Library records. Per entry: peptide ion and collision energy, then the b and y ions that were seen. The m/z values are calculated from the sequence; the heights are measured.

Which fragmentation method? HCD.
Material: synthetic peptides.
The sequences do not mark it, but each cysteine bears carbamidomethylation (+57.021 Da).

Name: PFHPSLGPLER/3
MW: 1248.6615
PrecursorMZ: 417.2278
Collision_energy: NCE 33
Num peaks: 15
175.12 37 y1
245.13 4 b2
257.65 31 y4^2+
283.64 17 b5^2+
304.16 11 y2
382.19 48 b3
417.25 100 y3
434.75 6 y8^2+
514.30 46 y4
566.27 19 b5
571.32 74 y5
684.40 27 y6
736.38 11 b7
771.44 16 y7
868.49 19 y8

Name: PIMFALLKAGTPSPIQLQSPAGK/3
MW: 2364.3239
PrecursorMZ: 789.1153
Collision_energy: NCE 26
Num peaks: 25
147.11 19 y1
204.13 9 y2
211.14 100 b2
342.18 25 b3
372.22 23 y4
459.26 32 y5
471.27 22 y9^2+
489.25 19 b4
519.80 55 y10^2+
560.29 21 b5
587.31 32 y6
611.84 57 y12^2+
673.37 29 b6
700.40 30 y7
726.40 13 y15^2+
786.46 14 b7
828.46 28 y8
846.99 19 y17^2+
903.53 19 y18^2+
939.05 22 y19^2+
1012.58 31 y20^2+
1038.59 40 y10
1078.10 47 y21^2+
1143.66 23 b11
1222.68 32 y12

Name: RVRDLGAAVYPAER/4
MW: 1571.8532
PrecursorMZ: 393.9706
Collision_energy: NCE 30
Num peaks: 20
175.12 17 y1
206.64 1 b3^2+
236.63 31 y4^2+
264.16 11 b4^2+
304.16 5 y2
318.16 2 y5^2+
320.70 1 b5^2+
349.21 2 b6^2+
375.20 28 y3
384.73 17 b7^2+
400.23 1 b11^3+
420.25 100 b8^2+
469.78 77 b9^2+
472.25 92 y4
527.30 1 b4
551.31 10 b10^2+
635.31 4 y5
768.45 1 b7
839.48 6 b8
938.55 1 b9

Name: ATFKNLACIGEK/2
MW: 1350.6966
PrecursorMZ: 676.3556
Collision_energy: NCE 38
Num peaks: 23
147.11 60 y1
173.09 31 b2
320.16 2 b3
333.18 100 y3
339.17 1 y6^2+
373.71 1 b7^2+
446.26 53 y4
448.26 5 b4
453.73 1 b8^2+
516.78 22 y9^2+
562.30 15 b5
590.31 5 y10^2+
606.29 62 y5
640.84 4 y11^2+
675.38 9 b6
677.33 73 y6
746.42 10 b7
790.41 47 y7
904.46 82 y8
906.45 7 b8
1032.55 25 y9
1076.56 1 b10
1179.62 9 y10

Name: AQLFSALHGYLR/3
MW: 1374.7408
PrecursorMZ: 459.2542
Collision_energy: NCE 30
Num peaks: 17
175.12 12 y1
200.10 89 b2
288.20 4 y2
313.19 9 b3
323.18 54 y5^2+
379.72 20 y6^2+
415.24 18 y7^2+
451.27 6 y3
458.75 84 y8^2+
508.29 83 y4
532.29 83 y9^2+
588.83 58 y10^2+
645.35 100 y5
758.43 37 y6
829.47 25 y7
916.50 69 y8
1063.57 12 y9

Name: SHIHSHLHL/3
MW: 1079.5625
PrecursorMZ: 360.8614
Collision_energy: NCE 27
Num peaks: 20
132.10 36 y1
225.10 100 b2
238.12 17 b4^2+
260.16 9 y4^2+
269.16 58 y2
281.64 3 b5^2+
303.67 15 y5^2+
338.18 54 b3
350.17 13 b6^2+
372.20 33 y6^2+
382.24 15 y3
428.74 15 y7^2+
475.24 47 b4
497.27 4 y8^2+
519.30 10 y4
562.27 7 b5
606.34 25 y5
699.33 20 b6
743.39 10 y6
812.42 21 b7

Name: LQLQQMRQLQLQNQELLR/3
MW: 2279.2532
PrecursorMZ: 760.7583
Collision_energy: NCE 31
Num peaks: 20
175.12 12 y1
242.15 58 b2
355.23 4 b3
386.72 2 y6^2+
401.29 4 y3
513.78 5 b8^2+
530.33 3 y4
570.32 3 b9^2+
658.39 4 y5
769.94 10 y12^2+
772.43 13 y6
835.46 18 y13^2+
898.49 3 b7
899.49 30 y14^2+
900.49 23 y7
963.52 40 y15^2+
1013.57 17 y8
1020.06 100 y16^2+
1026.55 12 b8
1139.64 5 b9